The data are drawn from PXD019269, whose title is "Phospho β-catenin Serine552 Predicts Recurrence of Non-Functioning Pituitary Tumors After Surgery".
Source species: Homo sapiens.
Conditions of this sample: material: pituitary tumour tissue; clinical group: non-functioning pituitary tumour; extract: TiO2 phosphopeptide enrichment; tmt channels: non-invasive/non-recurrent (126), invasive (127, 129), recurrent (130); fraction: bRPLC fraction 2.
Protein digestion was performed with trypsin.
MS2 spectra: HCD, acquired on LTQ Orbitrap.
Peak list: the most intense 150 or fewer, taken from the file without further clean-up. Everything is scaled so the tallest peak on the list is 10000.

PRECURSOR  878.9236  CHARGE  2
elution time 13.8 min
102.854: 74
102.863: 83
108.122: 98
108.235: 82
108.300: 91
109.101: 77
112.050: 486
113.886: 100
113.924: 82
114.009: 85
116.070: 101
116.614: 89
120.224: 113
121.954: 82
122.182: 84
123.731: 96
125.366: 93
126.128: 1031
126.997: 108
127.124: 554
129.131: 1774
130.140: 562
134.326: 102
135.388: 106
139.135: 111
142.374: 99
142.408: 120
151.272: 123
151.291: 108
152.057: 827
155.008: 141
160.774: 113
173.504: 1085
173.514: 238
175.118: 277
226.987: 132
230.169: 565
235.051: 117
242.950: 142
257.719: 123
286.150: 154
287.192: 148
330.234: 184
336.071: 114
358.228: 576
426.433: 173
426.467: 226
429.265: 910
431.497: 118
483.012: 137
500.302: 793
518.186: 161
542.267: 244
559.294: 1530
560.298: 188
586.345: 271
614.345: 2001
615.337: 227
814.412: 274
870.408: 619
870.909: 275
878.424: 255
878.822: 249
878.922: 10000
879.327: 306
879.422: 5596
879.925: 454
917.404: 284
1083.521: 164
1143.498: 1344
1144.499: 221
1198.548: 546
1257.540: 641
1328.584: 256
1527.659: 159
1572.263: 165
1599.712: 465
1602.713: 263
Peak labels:
175.118: y1
559.294: y4
917.404: y7
1143.498: y9
1257.540: y10
1328.584: y11
287.192: b1
358.228: b2
429.265: b3
500.302: b4
614.345: b5
1083.521: b9
1198.548: b10
286.150: y2-NH3
542.267: y4-NH3
330.234: a2
870.408: precursor-NH3++
878.922: precursor++
230.169: tag ion
126.128: reporter
127.124: reporter
129.131: reporter
130.140: reporter
560.298: y4 isotope
870.909: precursor-NH3++ isotope
879.422: precursor++ isotope
879.925: precursor++ 2nd isotope
1144.499: y9 isotope
Sequence: (+229.16)-GAAANPENEDQQQR (99%)
Calculated monoisotopic mass: 1755.8339 Da | Precursor error: -0.7 ppm | Intensity explained: 77% | Bonds covered: 9 of 13 | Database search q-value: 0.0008 | Protein: Talin-2 (TLN2, Q9Y4G6) | Location: 879-892